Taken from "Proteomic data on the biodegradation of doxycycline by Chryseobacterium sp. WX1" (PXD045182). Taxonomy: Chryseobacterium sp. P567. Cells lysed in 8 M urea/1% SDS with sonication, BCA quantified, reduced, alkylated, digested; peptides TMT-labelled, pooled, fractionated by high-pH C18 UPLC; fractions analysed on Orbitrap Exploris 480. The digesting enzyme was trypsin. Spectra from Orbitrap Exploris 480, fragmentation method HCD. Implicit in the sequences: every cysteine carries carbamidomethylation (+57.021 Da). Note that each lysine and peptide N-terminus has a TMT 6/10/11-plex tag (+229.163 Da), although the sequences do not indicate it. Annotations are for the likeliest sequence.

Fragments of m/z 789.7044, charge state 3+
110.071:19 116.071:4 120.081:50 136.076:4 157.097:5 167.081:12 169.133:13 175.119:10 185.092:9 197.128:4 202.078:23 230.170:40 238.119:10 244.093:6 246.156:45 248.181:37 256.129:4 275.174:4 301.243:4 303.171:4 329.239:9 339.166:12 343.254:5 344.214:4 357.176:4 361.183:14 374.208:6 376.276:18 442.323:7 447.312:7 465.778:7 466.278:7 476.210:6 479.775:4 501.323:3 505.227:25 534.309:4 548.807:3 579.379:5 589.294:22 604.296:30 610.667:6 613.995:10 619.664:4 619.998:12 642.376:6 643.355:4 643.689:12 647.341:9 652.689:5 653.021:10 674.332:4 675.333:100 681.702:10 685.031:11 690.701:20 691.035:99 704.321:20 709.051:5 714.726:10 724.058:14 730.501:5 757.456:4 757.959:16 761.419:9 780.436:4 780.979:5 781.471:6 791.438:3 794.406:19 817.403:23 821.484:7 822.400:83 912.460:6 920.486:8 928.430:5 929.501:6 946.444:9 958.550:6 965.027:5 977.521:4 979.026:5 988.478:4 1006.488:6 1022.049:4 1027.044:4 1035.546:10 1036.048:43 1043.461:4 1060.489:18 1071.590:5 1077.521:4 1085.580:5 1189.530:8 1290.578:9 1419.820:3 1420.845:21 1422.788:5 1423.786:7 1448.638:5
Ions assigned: 175.12 [y1], 246.16 [y2], 361.18 [y3], 476.21 [y4], 589.29 [y5], 704.32 [y6], 817.40 [y7], 946.44 [y8], 1060.49 [y9], 1189.53 [y10], 1290.58 [y11], 1448.64 [y13], 505.23 [b2], 604.30 [b3], 675.33 [b4], 822.40 [b5], 1006.49 [b7], 1077.52 [b8], 928.43 [y8-H2O], 1043.46 [y9-NH3], 988.48 [b7-H2O], 647.34 [a4], 794.41 [a5], 238.12 [int. PSA-H2O], 256.13 [int. PSA], 339.17 [int. NEL-H2O], 357.18 [int. NEL], 120.08 [imm(F)], 230.17 [whole tag]
Best match: CDVAFPSATQ(+0.98)NELDLDDAR, probable
PTMs: deamidation on Q10
Calculated monoisotopic mass: 2366.0899 Da
Bond coverage: 17 of 18
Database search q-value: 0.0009
From protein: Glutamate dehydrogenase (EU348_18330, A0A411DRP5)
Protein positions: 319-337
Precursor neutral mass: 2366.091 Da
Residues the ladder does not order: C1-D2